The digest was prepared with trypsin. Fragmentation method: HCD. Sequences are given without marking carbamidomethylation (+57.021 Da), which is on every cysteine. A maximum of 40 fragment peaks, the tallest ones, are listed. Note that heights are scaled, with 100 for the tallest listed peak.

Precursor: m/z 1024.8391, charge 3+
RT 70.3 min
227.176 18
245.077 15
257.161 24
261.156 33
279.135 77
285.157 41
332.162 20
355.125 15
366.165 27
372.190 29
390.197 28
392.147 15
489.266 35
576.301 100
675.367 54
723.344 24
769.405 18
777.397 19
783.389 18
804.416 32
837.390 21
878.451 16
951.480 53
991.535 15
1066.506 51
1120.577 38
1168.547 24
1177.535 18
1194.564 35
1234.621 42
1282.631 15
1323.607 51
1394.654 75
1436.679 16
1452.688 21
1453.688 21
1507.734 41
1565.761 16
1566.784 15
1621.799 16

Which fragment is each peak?
| m/z | ion |
|---|---|
| 227.176 | internal IL |
| 257.161 | a3 |
| 261.156 | y2 |
| 285.157 | b3 |
| 332.162 | internal W(diox)L |
| 372.190 | y3-H2O |
| 390.197 | y3 |
| 392.147 | internal DFE |
| 489.266 | y4 |
| 576.301 | y5 |
| 675.367 | y6 |
| 777.397 | b7 |
| 783.389 | b13(2+) |
| 804.416 | y7 |
| 878.451 | b8 |
| 951.480 | y8 |
| 991.535 | b9 |
| 1066.506 | y9 |
| 1120.577 | b10 |
| 1177.535 | y10-NH3 |
| 1194.564 | y10 |
| 1234.621 | b11 |
| 1323.607 | y11 |
| 1394.654 | y12 |
| 1452.688 | b12 |
| 1453.688 | b12 13C |
| 1507.734 | y13 |
| 1565.761 | b13 |

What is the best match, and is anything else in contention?
1) GNILNQHTLENW(diox)LLAEQDFEVSVENK (fairly high)